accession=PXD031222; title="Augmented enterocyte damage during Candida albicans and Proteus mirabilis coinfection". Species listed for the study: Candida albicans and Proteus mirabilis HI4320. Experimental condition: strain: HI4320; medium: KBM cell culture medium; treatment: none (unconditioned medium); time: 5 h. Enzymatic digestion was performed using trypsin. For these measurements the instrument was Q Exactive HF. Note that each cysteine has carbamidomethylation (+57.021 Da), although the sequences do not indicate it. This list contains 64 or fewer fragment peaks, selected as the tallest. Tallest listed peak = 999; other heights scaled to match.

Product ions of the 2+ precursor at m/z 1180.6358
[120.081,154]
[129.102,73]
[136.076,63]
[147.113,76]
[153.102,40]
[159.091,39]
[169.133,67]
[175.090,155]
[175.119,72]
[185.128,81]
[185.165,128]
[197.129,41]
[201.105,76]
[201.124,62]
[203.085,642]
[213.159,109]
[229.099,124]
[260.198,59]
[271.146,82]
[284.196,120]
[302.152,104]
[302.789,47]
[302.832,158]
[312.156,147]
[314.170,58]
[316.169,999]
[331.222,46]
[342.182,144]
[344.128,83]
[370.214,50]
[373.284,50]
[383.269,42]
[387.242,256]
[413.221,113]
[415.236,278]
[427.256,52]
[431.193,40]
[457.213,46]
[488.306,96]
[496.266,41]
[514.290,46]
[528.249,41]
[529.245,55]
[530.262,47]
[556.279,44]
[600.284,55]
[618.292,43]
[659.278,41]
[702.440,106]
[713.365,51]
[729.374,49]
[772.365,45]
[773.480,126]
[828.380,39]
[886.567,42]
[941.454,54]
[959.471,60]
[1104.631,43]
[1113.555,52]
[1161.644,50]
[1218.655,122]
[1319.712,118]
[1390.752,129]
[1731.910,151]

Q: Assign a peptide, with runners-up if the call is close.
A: MALVVDPMLATGGSMIATIDLLK
ID confidence: almost certain, 99%

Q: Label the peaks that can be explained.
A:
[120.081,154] n/a
[129.102,73] y1-H2O
[136.076,63] n/a
[147.113,76] y1
[153.102,40] n/a
[159.091,39] n/a
[169.133,67] n/a
[175.090,155] a2
[175.119,72] n/a
[185.128,81] internal AL
[185.165,128] internal LV-CO
[197.129,41] n/a
[201.105,76] internal PM-CO
[201.124,62] n/a
[203.085,642] b2
[213.159,109] internal LV
[229.099,124] internal PM
[260.198,59] y2
[271.146,82] n/a
[284.196,120] internal ALV
[302.152,104] n/a
[302.789,47] n/a
[302.832,158] n/a
[312.156,147] internal VDP
[314.170,58] internal VVD
[316.169,999] b3
[331.222,46] n/a
[342.182,144] internal PML
[344.128,83] internal DPM
[370.214,50] n/a
[373.284,50] y3
[383.269,42] n/a
[387.242,256] a4
[413.221,113] internal PMLA
[415.236,278] b4
[427.256,52] internal LVVD
[431.193,40] n/a
[457.213,46] internal DPML
[488.306,96] y4
[496.266,41] n/a
[514.290,46] n/a
[528.249,41] n/a
[529.245,55] n/a
[530.262,47] n/a
[556.279,44] n/a
[600.284,55] n/a
[618.292,43] n/a
[659.278,41] n/a
[702.440,106] y6
[713.365,51] n/a
[729.374,49] n/a
[772.365,45] n/a
[773.480,126] y7
[828.380,39] n/a
[886.567,42] y8
[941.454,54] n/a
[959.471,60] n/a
[1104.631,43] y10
[1113.555,52] n/a
[1161.644,50] y11
[1218.655,122] y12
[1319.712,118] y13
[1390.752,129] y14
[1731.910,151] y17